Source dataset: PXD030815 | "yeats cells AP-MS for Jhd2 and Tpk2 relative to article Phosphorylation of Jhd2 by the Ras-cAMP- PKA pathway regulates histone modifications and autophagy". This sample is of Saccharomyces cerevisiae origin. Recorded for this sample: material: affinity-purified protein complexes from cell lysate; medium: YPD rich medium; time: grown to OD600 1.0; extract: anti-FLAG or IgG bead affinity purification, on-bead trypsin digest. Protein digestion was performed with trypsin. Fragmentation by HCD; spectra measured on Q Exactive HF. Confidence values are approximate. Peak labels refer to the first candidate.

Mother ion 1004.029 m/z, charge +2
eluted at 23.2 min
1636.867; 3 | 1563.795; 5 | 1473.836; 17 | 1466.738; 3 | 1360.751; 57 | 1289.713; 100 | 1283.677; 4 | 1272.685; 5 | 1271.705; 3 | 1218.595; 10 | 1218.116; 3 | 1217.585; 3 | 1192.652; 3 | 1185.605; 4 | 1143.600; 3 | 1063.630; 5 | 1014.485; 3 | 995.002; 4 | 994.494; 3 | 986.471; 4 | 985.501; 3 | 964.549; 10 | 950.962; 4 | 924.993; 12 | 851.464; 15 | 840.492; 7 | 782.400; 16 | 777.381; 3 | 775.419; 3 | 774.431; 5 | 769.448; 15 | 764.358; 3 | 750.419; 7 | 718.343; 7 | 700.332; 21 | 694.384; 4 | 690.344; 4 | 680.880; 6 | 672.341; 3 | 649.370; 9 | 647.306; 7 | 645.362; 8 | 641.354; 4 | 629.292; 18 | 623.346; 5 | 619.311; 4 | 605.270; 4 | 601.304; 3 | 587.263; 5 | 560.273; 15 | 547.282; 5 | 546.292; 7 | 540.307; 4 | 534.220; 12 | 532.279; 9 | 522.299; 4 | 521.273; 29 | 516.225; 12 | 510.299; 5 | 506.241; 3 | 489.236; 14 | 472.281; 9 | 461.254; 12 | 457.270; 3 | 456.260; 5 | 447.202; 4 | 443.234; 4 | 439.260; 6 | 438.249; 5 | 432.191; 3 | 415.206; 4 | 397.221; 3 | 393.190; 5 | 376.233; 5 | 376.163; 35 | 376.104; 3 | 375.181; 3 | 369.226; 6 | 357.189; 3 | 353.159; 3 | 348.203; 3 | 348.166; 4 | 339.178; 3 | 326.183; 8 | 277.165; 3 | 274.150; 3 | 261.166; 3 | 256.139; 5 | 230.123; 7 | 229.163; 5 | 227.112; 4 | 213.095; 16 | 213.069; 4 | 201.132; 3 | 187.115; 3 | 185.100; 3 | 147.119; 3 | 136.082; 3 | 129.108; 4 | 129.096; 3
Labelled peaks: 521.273 = y4, 649.370 = y5 +K, 750.419 = y6 +T, 851.464 = y7 +T, 964.549 = y8 +I, 1192.652 = y10 +EV, 1289.713 = y11 +P, 645.362 = y11^2+, 1360.751 = y12 +A, 680.880 = y12^2+, 1473.836 = y13 +I, 924.993 = y16^2+ +PDY, 534.220 = b5, 647.306 = b6 +I, 718.343 = b7 +A, 1271.705 = y11-H2O, 1272.685 = y11-NH3, 629.292 = b6-H2O, 700.332 = b7-H2O, 619.311 = a6, 690.344 = a7, 489.236 = int(PDYI), 540.307 = int(PEVIT), 560.273 = int(PDYIA), 641.354 = int(PEVITT)
ID: GTPDYIAPEVITTKPYNK (almost certain, 99%)
Modified residues: none
Elemental formula: C92H143N21O29
Monoisotopic mass: 2006.0361 Da
Intensity explained: 50%
Bonds covered: 10 of 17
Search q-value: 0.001
Termini: one end was not made by the enzyme